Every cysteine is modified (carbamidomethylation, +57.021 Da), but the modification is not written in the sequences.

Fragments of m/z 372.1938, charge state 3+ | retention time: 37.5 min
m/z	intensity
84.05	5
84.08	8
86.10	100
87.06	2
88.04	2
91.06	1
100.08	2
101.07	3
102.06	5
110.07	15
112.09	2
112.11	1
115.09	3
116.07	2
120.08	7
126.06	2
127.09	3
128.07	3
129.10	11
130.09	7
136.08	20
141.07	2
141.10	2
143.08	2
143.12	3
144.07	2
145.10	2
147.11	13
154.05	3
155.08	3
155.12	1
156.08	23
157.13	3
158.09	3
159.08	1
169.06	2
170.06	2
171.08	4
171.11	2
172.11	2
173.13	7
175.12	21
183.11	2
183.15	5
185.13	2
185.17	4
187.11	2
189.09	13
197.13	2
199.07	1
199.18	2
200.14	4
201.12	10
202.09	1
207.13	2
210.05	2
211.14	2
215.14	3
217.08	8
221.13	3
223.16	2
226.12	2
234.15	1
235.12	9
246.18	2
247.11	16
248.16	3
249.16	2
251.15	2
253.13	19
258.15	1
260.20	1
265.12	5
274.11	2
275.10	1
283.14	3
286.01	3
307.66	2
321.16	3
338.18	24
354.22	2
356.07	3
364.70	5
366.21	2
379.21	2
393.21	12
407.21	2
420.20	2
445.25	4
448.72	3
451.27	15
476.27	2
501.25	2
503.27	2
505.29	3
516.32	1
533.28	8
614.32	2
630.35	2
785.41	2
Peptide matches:
  ISEGPQHLPH | 99%
Chemical formula: C49H75N15O15; Calculated mass: 1113.5567 Da; Intensity explained: 43%; Cleavages seen: 8 of 9; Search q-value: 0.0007; From protein: Putative thiosulfate sulfurtransferase mpst-1 (mpst-1, O17730); Residues: 319-328; Precursor neutral mass: 1113.560 Da; Order not shown by the fragments: P5-Q6
Fragment ions:
imm(E-H2O) 84.05
imm(L/I) 86.10
imm(Q) 101.07
imm(E) 102.06
imm(H) 110.07
y1 156.08
a2 173.13
b2-H2O 183.11
b2 201.12
y2-H2O 235.12
y2 253.13
internal-SEG 274.11
internal-GPQ 283.14
y5-NH3²⁺ 307.66
y6²⁺ 364.70
y3 366.21
internal-QHL 379.21
y7²⁺ 393.21
internal-GPQH 420.20
y8-H2O²⁺ 448.72
internal-PQHL 476.27
y9²⁺ 501.25
y4 503.27
y7 785.41

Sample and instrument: Species in the dataset: Caenorhabditis elegans and Homo sapiens. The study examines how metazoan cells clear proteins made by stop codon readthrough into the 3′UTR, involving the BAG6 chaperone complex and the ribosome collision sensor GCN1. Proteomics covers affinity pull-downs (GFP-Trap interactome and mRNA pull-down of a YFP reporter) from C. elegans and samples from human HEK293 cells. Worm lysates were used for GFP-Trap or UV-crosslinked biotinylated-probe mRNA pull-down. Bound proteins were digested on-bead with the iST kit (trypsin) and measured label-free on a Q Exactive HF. Protein digestion was performed with trypsin. The instrument was Q Exactive HF, and the fragmentation method was HCD.